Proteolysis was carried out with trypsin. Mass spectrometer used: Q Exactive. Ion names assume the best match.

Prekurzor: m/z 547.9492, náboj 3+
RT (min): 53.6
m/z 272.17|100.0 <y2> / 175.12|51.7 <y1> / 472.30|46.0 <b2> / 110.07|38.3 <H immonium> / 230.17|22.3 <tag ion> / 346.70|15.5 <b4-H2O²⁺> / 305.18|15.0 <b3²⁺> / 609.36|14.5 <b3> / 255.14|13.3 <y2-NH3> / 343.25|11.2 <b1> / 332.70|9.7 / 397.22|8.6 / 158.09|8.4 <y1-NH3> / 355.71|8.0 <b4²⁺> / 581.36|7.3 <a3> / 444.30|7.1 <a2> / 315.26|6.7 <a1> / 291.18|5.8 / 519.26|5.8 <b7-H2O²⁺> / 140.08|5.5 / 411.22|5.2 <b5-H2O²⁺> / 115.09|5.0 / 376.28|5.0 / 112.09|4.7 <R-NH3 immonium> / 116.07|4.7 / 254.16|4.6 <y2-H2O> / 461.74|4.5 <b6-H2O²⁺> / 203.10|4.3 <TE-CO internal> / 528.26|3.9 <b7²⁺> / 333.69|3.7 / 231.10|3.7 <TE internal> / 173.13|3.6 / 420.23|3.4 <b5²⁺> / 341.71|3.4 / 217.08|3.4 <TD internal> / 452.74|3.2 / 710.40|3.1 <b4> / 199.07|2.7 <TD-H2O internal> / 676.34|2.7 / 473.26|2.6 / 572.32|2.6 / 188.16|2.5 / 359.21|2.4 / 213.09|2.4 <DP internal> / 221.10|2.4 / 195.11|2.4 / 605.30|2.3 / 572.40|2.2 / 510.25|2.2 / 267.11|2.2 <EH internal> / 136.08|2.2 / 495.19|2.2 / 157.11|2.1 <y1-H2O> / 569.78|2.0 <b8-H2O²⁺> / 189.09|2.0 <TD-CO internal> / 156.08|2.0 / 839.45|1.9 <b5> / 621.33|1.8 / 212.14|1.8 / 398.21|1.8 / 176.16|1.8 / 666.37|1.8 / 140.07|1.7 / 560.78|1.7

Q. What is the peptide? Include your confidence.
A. (tmt)-IEHTETDTVDPR
Confidence: secure, 99%

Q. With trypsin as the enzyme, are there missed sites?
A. There are none.

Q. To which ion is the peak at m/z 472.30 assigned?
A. m/z 472.30 is assigned as b2, that is, the first 2 residues (IE), charge 1+.

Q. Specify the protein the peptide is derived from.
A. Mechanosensitive cation channel TMEM63B (TMEM63B, Q5T3F8), residues 743 to 754.

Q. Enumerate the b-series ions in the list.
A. b1, b2, b3, b4, b5 and b7.